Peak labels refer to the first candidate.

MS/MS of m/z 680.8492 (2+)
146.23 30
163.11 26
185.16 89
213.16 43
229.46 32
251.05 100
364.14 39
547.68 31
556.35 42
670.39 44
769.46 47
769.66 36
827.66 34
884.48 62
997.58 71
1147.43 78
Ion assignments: b2 at 251.05; b3 at 364.14; y5 at 556.35; y6 at 670.39; y7 at 769.46; y8 at 884.48; y9 at 997.58
Putative peptide: TC(mmts)ILDVNPQALK, probability 0.99
Modified residues: methylthio (MMTS) blocking on C2 | Formula: C58H101N15O18S2 | Error: -3.8 ppm | Matched intensity: 50% | Bond coverage: 6 of 11 | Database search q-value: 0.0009 | Taxon: Homo sapiens | Neutral mass: 1359.684 Da

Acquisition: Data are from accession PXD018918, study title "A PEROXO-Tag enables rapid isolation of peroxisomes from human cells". This sample is of Homo sapiens origin. The sample: strain: HEK293T; material: whole-cell lysate; extract: none (whole-cell digest); pool: Control-PEROXO and HA-PEROXO cells combined, high pH fractionated. Enzyme used for proteolysis: trypsin. Instrument: Q Exactive HF-X.